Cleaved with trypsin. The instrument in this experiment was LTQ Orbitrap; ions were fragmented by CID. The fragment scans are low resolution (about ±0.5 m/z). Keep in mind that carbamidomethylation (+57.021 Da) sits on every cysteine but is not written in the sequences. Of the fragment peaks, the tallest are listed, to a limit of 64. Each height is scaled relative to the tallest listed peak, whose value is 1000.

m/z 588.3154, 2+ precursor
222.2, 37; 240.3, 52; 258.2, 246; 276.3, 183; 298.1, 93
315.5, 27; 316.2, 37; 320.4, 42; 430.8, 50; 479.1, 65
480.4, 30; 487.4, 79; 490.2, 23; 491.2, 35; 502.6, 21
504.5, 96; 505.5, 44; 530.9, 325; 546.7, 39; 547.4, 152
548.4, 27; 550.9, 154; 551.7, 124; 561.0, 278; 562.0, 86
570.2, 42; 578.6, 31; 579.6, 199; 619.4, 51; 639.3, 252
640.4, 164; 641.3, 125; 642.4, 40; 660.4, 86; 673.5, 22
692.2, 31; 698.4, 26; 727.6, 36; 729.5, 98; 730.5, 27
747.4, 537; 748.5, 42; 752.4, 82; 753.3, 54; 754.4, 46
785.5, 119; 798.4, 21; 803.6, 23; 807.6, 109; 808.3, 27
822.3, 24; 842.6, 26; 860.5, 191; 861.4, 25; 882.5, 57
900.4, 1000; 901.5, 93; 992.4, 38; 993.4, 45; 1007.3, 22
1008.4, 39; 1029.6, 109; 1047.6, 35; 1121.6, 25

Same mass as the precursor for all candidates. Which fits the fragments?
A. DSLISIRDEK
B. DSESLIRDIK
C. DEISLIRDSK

A = DSLISIRDEK. Matched b and y ions: 12 for A, 3 for B and 3 for C.

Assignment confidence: almost certain, 99%
Peaks accounted for: y2-H2O (258.2); y2 (276.3); b3-H2O (298.1); b3 (316.2); y7(2+) (430.8); y8(2+) (487.4); y9(2+) (530.9); y4 (547.4); y4 M+1 (548.4); precursor-H2O(2+) (579.6); y5 (660.4); y6-H2O (729.5); y6 (747.4); y6 M+1 (748.5); b7 (785.5); y7-H2O (842.6); y7 (860.5); y7 M+1 (861.4); b8-H2O (882.5); b8 (900.4); b8 M+1 (901.5); b9 (1029.6)